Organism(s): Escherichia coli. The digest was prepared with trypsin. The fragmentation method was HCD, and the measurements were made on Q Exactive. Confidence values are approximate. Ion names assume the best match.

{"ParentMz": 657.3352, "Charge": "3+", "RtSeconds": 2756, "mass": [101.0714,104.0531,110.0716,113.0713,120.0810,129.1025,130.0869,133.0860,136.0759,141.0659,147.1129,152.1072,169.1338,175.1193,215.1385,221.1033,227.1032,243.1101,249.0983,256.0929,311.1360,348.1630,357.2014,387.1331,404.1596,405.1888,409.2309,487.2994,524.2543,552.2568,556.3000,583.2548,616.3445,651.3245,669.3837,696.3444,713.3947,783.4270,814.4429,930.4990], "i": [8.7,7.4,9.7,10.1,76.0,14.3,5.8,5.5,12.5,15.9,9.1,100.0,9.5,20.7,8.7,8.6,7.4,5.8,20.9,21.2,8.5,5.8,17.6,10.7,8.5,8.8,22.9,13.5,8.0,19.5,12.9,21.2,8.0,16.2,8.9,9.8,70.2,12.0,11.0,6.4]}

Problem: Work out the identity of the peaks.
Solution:
immonium Q 101.0714
immonium H 110.0716
immonium F 120.0810
y1 175.1193
a2 221.1033
b2 249.0983
b3 348.1630
b4 405.1888
y3 409.2309
b5 552.2568
y4 556.3000
b6 651.3245
y5 669.3837
y6 783.4270
y7 930.4990

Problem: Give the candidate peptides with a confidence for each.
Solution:
- [-17.0265]-QHVGFVFQNFNLFPHR 99%

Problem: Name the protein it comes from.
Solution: L-cystine transport system ATP-binding protein TcyN (tcyN, P37774), residues 85 to 100.

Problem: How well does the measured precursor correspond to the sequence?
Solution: The calculated m/z comes out at 657.3322, for an error of +4.6 ppm.